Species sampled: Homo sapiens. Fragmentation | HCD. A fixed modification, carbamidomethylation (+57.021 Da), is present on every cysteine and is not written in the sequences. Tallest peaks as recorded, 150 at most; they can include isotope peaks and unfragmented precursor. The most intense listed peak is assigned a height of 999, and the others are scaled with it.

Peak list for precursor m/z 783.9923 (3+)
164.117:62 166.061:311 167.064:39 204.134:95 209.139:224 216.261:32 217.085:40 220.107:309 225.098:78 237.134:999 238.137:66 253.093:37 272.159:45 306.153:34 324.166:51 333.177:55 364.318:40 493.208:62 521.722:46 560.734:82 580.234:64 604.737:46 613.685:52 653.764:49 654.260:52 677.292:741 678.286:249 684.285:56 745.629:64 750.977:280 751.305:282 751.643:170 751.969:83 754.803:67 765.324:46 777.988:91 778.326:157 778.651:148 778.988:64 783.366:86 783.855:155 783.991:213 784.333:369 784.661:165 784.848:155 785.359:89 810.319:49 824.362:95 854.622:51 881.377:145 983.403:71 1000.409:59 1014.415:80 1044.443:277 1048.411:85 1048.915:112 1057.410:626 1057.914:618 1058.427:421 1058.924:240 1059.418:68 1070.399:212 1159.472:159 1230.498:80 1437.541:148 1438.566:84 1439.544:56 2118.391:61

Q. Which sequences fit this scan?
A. VHSEFMHDHADYGFPSCEGK (0.99)

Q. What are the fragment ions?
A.
204.13: y2
209.14: a2
225.10: int. HS
237.13: b2
238.14: b2 iso1
253.09: int. HD
306.15: b3-H2O
324.17: b3
333.18: y3
493.21: y4
560.73: b9(2+)
580.23: y5
653.76: b11(2+)
654.26: b11(2+) iso1
677.29: y6
684.29: y12(2+)
754.80: b13-H2O(2+)
777.99: precursor-H2O(3+)
778.33: precursor-NH3(3+)
783.99: precursor(3+)
810.32: y14(2+)
824.36: y7
881.38: y8
983.40: b8
1000.41: b17-H2O(2+)
1044.44: y9
1048.41: y18-H2O(2+)
1048.92: y18-H2O(2+) iso1
1057.41: y18(2+)
1057.91: y18(2+) iso1
1159.47: y10
1230.50: y11